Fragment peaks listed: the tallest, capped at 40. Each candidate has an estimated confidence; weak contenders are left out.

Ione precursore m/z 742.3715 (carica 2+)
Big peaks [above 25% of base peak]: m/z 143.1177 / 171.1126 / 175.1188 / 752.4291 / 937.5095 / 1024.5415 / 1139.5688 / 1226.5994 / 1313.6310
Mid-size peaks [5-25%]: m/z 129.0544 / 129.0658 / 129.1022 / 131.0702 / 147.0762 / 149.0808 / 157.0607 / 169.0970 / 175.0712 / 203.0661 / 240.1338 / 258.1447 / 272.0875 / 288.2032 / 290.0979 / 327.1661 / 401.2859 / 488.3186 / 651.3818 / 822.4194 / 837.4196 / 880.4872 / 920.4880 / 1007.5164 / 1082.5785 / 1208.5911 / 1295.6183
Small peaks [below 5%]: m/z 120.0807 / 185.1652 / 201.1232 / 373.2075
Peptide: GISSDSGQTYSILR
P(correct): 0.99
Modified residues: none
Elemental formula: C62H102N18O24
Precursor error: -2.0 ppm
Intensity explained: 90%
Residues the ladder does not order: G1-I2
Peak annotations: 143.1177 is a2 | 147.0762 is internal-SS-CO | 157.0607 is internal-SS-H2O | 171.1126 is b2 | 175.0712 is internal-SS | 175.1188 is y1 | 201.1232 is internal-IS | 203.0661 is internal-SD | 240.1338 is b3-H2O | 258.1447 is b3 | 272.0875 is internal-SSD-H2O | 288.2032 is y2 | 290.0979 is internal-SSD | 327.1661 is b4-H2O | 401.2859 is y3 | 488.3186 is y4 | 651.3818 is y5 | 752.4291 is y6 | 880.4872 is y7 | 920.4880 is y8-NH3 | 937.5095 is y8 | 1007.5164 is y9-NH3 | 1024.5415 is y9 | 1139.5688 is y10 | 1208.5911 is y11-H2O | 1226.5994 is y11 | 1295.6183 is y12-H2O | 1313.6310 is y12

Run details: The analysed material came from Marchantia polymorpha. Enzyme: trypsin. Acquired on Orbitrap Exploris 480 with HCD.